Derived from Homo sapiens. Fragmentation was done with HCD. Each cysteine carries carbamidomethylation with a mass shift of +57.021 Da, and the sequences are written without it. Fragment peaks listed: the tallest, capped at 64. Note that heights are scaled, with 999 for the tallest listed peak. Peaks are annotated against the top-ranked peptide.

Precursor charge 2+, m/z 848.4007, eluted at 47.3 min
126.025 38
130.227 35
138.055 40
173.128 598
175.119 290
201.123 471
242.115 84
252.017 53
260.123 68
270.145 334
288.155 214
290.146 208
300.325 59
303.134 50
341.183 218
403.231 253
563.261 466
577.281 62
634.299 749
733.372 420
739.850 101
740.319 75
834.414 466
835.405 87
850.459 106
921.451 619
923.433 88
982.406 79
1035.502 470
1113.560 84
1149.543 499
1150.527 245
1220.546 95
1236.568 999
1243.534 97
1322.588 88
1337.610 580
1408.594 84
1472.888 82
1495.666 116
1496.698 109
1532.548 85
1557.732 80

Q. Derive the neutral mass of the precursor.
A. By the relation M = (m/z − 1.00728) × 2, M is 1694.787 Da.

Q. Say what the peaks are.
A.
mz,ion
173.128,a2
175.119,y1
201.123,b2
242.115,int(SAT-H2O)
260.123,int(SAT)
270.145,b3-H2O
288.155,b3
290.146,y2
341.183,b4-H2O
403.231,y3
563.261,y4
634.299,y5
733.372,y6
834.414,y7
921.451,y8
1035.502,y9
1149.543,y10
1236.568,y11
1337.610,y12
1495.666,y14

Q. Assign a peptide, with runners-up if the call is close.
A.
1. SLSATSNNSTVACIDR (confidence 99%)

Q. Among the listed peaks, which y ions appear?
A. y1, y2, y3, y4, y5, y6, y7, y8, y9, y10, y11, y12 and y14.